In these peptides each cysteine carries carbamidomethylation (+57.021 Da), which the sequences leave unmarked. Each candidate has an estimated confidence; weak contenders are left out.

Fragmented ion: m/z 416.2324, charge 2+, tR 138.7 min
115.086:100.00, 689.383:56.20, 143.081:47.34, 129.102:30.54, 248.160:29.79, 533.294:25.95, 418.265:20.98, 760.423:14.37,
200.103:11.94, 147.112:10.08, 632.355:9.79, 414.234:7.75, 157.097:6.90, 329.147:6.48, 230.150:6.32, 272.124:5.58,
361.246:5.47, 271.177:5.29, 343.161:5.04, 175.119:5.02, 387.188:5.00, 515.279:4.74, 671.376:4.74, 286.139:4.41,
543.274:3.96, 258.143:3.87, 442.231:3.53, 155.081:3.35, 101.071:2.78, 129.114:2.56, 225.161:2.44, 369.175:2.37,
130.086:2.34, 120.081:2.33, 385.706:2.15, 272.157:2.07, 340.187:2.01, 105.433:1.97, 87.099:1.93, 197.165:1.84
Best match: AAGVDGLTK [confident]
Elemental formula: C35H62N10O13
Calculated mass: 830.4498 Da
Explained intensity: 89%
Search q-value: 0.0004
Protein: Histone-like DNA-binding protein (HU) (hup, Q1LHG6)
Location: 11-19
Taxon: Cupriavidus metallidurans
Precursor neutral mass: 830.450 Da
Ions assigned: 115.09 a2, 129.10 y1-H2O, 130.09 y1-NH3, 143.08 b2, 147.11 y1, 157.10 internal-GV, 200.10 b3, 230.15 y2-H2O, 248.16 y2, 258.14 y5-H2O(2+), 272.12 internal-GVD, 286.14 internal-DGL, 329.15 internal-GVDG, 343.16 internal-AGVD, 361.25 y3, 387.19 internal-DGLT, 418.27 y4, 515.28 y5-H2O, 533.29 y5, 632.36 y6, 671.38 y7-H2O, 689.38 y7, 760.42 y8

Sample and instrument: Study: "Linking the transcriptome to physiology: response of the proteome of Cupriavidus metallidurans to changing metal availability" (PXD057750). Organism: Cupriavidus metallidurans CH34. Conditions of this sample: medium: Tris-buffered mineral salt medium with sodium gluconate. Protease: trypsin. Mass spectrometer: Orbitrap Exploris 480. Fragmentation method: HCD.